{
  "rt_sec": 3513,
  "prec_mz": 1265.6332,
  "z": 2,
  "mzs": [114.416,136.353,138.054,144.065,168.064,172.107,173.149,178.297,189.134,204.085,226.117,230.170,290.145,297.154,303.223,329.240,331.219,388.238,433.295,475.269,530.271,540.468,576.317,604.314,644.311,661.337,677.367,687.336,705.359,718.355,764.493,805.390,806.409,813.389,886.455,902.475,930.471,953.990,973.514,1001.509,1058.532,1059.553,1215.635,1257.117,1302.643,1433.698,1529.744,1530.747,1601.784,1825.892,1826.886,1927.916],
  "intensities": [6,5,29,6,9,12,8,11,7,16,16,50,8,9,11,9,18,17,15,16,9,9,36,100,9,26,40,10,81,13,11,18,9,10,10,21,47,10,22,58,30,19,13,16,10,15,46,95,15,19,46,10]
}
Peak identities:
ion	m/z
y1	189.13
y7	661.34
y8	718.36
y9	805.39
y12	1058.53
y20	1825.89
b1	331.22
b2	388.24
b3	475.27
b4	604.31
b5	705.36
b7	930.47
b8	1001.51
b14	1529.74
y1-NH3	172.11
y7-NH3	644.31
y10-H2O	886.46
a1	303.22
a4	576.32
a5	677.37
a7	902.48
a8	973.51
precursor-NH3++	1257.12
internal PQ	226.12
internal PQA	297.15
intact tag	230.17
Best hit: (+229.16)-TGSETPQAPMSGVGPVSGGPGGFGR(+14.02) (85%) / anything else (15%)
Elemental formula: C105[13C]4H173N30[15N]O36S
Intensity explained: 64%
Measured neutral mass: 2529.252 Da

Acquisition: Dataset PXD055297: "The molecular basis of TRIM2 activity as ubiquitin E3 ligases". Species in the dataset: Homo sapiens and Mus musculus. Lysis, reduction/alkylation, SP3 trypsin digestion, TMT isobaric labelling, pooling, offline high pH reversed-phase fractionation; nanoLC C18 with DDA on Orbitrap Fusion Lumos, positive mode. Conditions of this sample: method: TMT isobaric labelling, high pH reversed-phase fractionation, nanoLC-MS/MS DDA; fraction: fraction 10. The proteins had been digested by trypsin. Fragmentation: HCD.